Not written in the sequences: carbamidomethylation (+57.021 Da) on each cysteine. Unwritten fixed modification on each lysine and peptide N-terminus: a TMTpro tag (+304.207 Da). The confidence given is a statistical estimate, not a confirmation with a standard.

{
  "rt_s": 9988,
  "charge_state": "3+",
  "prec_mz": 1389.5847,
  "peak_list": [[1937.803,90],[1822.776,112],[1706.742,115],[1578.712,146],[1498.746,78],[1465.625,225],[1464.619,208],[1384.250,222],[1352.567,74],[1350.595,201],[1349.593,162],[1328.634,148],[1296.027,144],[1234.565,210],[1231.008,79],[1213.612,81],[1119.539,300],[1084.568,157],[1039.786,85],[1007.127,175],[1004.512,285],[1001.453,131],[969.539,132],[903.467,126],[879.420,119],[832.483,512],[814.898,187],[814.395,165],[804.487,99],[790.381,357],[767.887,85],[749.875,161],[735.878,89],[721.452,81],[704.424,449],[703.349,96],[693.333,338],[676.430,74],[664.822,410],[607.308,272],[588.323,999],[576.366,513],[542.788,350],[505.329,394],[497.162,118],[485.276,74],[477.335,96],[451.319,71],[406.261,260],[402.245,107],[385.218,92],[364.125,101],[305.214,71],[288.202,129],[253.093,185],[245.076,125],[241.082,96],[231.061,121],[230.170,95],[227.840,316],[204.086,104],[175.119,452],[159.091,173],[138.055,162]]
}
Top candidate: TVAQQHDEDGIEEEDDDDDEIDDDDTISDWNLR
Assignment confidence: almost certain
Chemical formula: C163[13C]7H253N43[15N]2O77; Calculated mass: 4165.7440 Da; Precursor error: -2.8 ppm; Bonds covered: 25 of 32; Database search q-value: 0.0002; Species: Homo sapiens; Precursor neutral mass: 4165.732 Da; Residues whose order the peaks leave open: E13-D19, E20-I21
Peak labels:
y1	175.119
y2	288.202
y3	402.245
y4	588.323
y5	703.349
y6	790.381
y7	903.467
y8	1004.512
y9	1119.539
y10	1234.565
y11	1349.593
y12	1464.619
y14	1706.742
b1	406.261
b2	505.329
b3	576.366
b4	704.424
b5	832.483
b6	969.539
b6²⁺	485.276
b7	1084.568
b7²⁺	542.788
b8	1213.612
b8²⁺	607.308
b9	1328.634
b9²⁺	664.822
b10²⁺	693.333
b11	1498.746
b11²⁺	749.875
b12²⁺	814.395
b19²⁺	1231.008
y3-NH3	385.218
a2	477.335
a4	676.430
a5	804.487
internal-DD	231.061
internal-DE	245.076
internal-HD	253.093
internal-HDED	497.162
W immonium	159.091
tag ion	305.214
b12²⁺+i	814.898
y11+i	1350.595
y12+i	1465.625

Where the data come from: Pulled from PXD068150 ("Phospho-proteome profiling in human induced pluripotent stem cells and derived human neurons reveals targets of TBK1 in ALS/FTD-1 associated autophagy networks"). The sample was obtained from Homo sapiens. Recorded for this sample: method: TMTpro 18-plex, Orbitrap HCD MS2. Digestion enzyme: trypsin. These are HCD spectra.